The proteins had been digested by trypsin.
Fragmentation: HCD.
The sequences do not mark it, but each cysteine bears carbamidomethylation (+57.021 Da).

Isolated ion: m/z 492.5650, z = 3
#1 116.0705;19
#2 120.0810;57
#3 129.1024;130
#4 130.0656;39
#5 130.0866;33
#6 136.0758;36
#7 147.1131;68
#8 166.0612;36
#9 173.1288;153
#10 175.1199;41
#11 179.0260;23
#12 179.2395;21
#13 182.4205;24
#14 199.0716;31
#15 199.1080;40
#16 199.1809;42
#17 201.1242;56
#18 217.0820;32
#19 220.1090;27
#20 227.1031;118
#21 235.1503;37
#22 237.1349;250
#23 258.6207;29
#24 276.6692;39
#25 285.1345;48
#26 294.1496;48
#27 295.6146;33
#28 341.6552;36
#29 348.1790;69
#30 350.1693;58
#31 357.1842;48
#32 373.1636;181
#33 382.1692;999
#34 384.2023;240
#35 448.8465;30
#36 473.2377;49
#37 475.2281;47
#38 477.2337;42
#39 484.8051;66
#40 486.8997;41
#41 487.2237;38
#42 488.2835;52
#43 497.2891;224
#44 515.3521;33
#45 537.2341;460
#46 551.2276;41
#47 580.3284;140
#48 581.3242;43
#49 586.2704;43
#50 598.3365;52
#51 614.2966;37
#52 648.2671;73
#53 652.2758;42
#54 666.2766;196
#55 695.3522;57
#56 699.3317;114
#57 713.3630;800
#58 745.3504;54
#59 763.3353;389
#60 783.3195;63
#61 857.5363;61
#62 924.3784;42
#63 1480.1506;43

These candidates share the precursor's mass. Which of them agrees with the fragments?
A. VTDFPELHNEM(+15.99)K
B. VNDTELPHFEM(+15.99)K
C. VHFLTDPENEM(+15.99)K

Answer: C

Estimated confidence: 99%
Marked peaks: 147.1131 (y1 +K), 294.1496 (y2 +M(+15.99)), 537.2341 (y4 +NE), 666.2766 (y5 +E), 763.3353 (y6 +P), 382.1692 (y6(2+)), 237.1349 (b2 +VH), 384.2023 (b3 +F), 497.2891 (b4 +L), 598.3365 (b5 +T), 713.3630 (b6 +D), 357.1842 (b6(2+)), 129.1024 (y1-H2O), 130.0866 (y1-NH3), 473.2377 (y4-CH4SO), 648.2671 (y5-H2O), 699.3317 (y6-CH4SO), 350.1693 (y6-CH4SO(2+)), 373.1636 (y6-H2O(2+)), 580.3284 (b5-H2O), 695.3522 (b6-H2O), 348.1790 (b6-H2O(2+)), 199.0716 (TD-H2O internal), 199.1080 (PE-CO internal), 217.0820 (TD internal), 227.1031 (PE internal), 285.1345 (HF internal), 477.2337 (FLTD internal), 120.0810 (immonium F)